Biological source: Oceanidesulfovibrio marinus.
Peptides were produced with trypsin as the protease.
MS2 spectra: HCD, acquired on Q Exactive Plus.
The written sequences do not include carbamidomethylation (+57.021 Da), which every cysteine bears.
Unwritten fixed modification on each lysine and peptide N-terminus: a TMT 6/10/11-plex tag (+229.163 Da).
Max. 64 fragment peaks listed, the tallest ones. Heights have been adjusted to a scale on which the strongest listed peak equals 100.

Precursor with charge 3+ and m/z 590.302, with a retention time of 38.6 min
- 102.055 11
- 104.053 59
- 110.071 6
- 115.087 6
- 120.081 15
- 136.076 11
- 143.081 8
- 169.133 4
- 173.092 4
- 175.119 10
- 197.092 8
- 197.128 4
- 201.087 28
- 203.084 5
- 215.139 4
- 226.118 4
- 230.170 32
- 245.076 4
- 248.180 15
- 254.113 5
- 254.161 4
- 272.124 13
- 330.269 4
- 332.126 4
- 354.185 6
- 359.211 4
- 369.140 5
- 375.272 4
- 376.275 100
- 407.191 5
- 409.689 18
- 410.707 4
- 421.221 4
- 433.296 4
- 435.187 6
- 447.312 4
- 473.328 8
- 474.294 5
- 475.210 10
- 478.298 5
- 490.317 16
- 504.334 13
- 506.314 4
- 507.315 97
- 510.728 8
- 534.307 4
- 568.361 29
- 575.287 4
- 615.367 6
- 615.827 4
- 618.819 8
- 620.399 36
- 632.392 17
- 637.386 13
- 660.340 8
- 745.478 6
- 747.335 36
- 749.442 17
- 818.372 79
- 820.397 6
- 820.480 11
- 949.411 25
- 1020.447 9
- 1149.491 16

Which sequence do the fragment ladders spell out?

At charge 3+, a precursor m/z of 590.302 gives a neutral mass of 1767.884 Da.

Reading from the C-terminal end, the y series starts at water plus a proton (19.018):
y1 376.275: +357.257 = K(+229.16)
y2 507.315: +131.040 = M
y3 620.399: +113.084 = L/I
y4 749.442: +129.043 = E
y5 820.480: +71.038 = A
Delta (MH+ - last y): 948.41 = a gap, left open

Reading from the N-terminal end, the b series starts at a proton (1.007):
b1 359.211: +358.204 = E with the terminal +229.16
b3 575.287: +216.076 = perhaps D + T, or E + S (order unknown)
b5 747.335: +172.048 = perhaps D + G (order unknown)
b6 818.372: +71.037 = A
b7 949.411: +131.039 = M
b8 1020.447: +71.036 = A
b9 1149.491: +129.044 = E
From the last b ion to the whole peptide (MH+ - H2O): 601.39 = a gap, left open

The steps fix E[gap 216.076][gap 172.048]AMAELMK, where a mass stands for residues that they leave open. L = Leu or Ile.

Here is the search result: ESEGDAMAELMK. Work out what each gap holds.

216.076 = SE (calculated 216.075)
172.048 = GD (calculated 172.048)
Calculated mass 1767.879 Da; observed 1767.884 Da.

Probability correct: 99%
Annotation: 102.055 = E immonium, 104.053 = M immonium, 173.092 = internal AE-CO, 201.087 = internal AE, 203.084 = internal AM, 230.170 = tag ion, 254.161 = y2++, 332.126 = internal MAE, 359.211 = b1, 376.275 = y1, 507.315 = y2, 575.287 = b3, 620.399 = y3, 747.335 = b5, 749.442 = y4, 818.372 = b6, 820.480 = y5, 949.411 = b7, 1020.447 = b8, 1149.491 = b9